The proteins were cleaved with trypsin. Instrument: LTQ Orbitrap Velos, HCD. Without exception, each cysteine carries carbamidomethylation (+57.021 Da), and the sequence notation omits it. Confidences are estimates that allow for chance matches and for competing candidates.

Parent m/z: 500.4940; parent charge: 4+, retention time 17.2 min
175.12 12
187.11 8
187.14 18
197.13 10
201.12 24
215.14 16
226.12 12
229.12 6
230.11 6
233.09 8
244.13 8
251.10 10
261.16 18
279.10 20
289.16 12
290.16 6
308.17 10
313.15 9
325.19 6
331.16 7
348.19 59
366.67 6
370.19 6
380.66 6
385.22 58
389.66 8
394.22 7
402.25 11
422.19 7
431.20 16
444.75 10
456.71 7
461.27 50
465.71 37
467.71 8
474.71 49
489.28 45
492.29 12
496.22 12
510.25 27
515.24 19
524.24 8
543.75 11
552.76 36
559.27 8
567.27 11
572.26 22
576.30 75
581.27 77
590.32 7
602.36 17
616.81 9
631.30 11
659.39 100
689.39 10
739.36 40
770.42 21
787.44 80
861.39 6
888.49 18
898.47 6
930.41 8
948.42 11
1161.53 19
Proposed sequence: GIHGEHTESVGGVYDISNK
Confidence in the match: 99%
Modified residues: none
Elemental formula: C85H131N25O31
Theoretical neutral mass: 1997.9443 Da
Precursor mass error: +1.3 ppm
Matched intensity: 54%
Cleavages seen: 13 of 18
Measured neutral mass: 1997.947 Da
Order taken from the database: G1-H3, G4-H6, N18-K19
Labelled peaks: internal SV at 187.11 | internal IS at 201.12 | internal DI at 229.12 | y2-NH3 at 244.13 | internal YD-CO at 251.10 | y2 at 261.16 | internal YD at 279.10 | b3-H2O at 290.16 | b3 at 308.17 | y3-NH3 at 331.16 | y3 at 348.19 | b7(2+) at 366.67 | y6(2+) at 370.19 | b8-H2O(2+) at 422.19 | b8(2+) at 431.20 | y4 at 461.27 | b9-H2O(2+) at 465.71 | b9(2+) at 474.71 | b10-H2O(2+) at 515.24 | b10(2+) at 524.24 | b11-H2O(2+) at 543.75 | b11(2+) at 552.76 | y5-NH3 at 559.27 | b12-H2O(2+) at 572.26 | y5 at 576.30 | b12(2+) at 581.27 | b6 at 631.30 | y6 at 739.36 | b8 at 861.39 | b9-H2O at 930.41 | b9 at 948.42 | b12 at 1161.53